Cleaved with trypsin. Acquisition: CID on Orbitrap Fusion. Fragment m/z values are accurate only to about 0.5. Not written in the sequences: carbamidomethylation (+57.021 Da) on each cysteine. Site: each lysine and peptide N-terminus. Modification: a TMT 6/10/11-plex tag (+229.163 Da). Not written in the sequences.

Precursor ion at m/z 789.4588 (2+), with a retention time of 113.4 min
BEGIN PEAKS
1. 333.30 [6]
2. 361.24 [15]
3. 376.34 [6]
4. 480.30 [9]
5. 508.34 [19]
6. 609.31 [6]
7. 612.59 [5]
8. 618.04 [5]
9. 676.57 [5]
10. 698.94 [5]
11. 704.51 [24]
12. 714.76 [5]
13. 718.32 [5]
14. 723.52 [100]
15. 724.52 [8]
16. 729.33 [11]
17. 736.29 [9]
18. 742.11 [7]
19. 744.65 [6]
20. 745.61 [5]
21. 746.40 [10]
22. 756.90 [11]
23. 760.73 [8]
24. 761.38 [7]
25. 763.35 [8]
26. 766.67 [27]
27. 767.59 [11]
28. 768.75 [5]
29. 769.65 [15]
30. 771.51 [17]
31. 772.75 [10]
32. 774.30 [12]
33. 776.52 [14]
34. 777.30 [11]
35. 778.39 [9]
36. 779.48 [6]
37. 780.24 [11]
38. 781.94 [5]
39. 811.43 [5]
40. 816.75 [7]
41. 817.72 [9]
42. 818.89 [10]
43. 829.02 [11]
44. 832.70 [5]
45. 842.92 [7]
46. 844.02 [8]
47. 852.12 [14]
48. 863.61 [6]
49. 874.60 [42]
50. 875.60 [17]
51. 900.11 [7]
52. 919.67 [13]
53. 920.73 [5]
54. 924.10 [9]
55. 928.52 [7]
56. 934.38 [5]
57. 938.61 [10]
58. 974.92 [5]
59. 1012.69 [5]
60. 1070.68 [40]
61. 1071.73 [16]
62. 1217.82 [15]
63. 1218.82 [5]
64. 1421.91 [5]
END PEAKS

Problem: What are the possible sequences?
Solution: MFPVPSSQVK
Certainty: 95%

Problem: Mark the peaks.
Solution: 333.30 a1 | 361.24 b1 | 376.34 y1 | 480.30 a2 | 508.34 b2 | 676.57 a4 | 704.51 b4 | 874.60 y6 | 875.60 y6 isotope | 1070.68 y8 | 1071.73 y8 isotope | 1217.82 y9 | 1218.82 y9 isotope

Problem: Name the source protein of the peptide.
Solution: A-kinase anchor protein 11 (AKAP11, Q9UKA4), residues 1395 to 1404.

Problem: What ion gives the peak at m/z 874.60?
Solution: The ion y6 accounts for m/z 874.60: the last 6 residues (PSSQVK), charge 1+.

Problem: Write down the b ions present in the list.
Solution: b1, b2 and b4.